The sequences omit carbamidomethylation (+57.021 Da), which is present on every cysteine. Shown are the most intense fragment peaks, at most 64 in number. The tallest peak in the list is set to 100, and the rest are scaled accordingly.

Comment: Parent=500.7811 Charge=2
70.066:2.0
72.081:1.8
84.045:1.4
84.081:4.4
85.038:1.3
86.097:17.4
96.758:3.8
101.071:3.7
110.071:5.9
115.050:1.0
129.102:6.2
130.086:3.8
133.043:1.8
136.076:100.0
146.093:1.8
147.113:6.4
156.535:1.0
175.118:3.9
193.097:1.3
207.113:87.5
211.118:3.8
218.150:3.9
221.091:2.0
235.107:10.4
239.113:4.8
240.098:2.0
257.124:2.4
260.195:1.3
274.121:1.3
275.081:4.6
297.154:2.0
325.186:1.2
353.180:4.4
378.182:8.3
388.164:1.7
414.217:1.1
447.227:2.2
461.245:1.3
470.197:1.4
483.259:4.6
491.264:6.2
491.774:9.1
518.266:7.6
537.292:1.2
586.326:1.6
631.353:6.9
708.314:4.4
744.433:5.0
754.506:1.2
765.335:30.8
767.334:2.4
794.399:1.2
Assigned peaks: y1 +R at 175.118, y4 +ANS at 447.227, y5 +A at 518.266, y6 +L at 631.353, y7 +I at 744.433, b2 +QQ at 257.124, b2-H2O at 239.113, b2-NH3 at 240.098, b3-NH3 at 353.180, a1 at 101.071, p-H2O^2 at 491.774, imm(Q-NH3) at 84.045, imm(L/I) at 86.097
ID: QQILAANSR (99%)
Formula: C41H73N15O14 | Calculated mass: 999.5461 Da | Measured neutral mass: 999.548 Da
Probably co-isolated: AYGGCLCAK, 2+, precursor 500.22. Ions: y1 at 147.113, y2 at 218.150, b2 at 235.107, y3 at 378.182, y4 at 491.264, y6 at 708.314, y7 at 765.335

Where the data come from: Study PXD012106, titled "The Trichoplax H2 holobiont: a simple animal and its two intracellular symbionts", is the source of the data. Organism: Trichoplax sp. H2. Conditions of this sample: material: whole animals. The sample was digested using trypsin. Instrument: Q Exactive, HCD.